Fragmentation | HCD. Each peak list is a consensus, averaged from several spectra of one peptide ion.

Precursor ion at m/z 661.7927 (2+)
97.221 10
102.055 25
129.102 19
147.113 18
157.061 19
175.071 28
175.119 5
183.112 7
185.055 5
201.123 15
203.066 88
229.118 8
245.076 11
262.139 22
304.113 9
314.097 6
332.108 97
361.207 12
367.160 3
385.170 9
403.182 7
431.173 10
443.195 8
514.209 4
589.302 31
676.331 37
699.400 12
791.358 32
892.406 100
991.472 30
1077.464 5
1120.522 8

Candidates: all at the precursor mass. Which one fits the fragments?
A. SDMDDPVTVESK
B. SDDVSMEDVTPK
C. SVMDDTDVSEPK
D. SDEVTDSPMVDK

D; SDEVTDSPMVDK. Matching b and y ions: 3 for A, 3 for B, 1 for C and 12 for D.

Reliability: 0.99
Fragment annotation:
imm E	102.055
y1-H2O	129.102
y1	147.113
a2	175.071
internal-VT-H2O	183.112
b2-H2O	185.055
internal-VT	201.123
b2	203.066
internal-EV	229.118
internal-DE	245.076
y2	262.139
a3	304.113
b3-H2O	314.097
b3	332.108
y3	361.207
a4	403.182
b4	431.173
internal-PMVD	443.195
b5-H2O	514.209
y5	589.302
y6	676.331
y7	791.358
y8	892.406
y9	991.472
y10	1120.522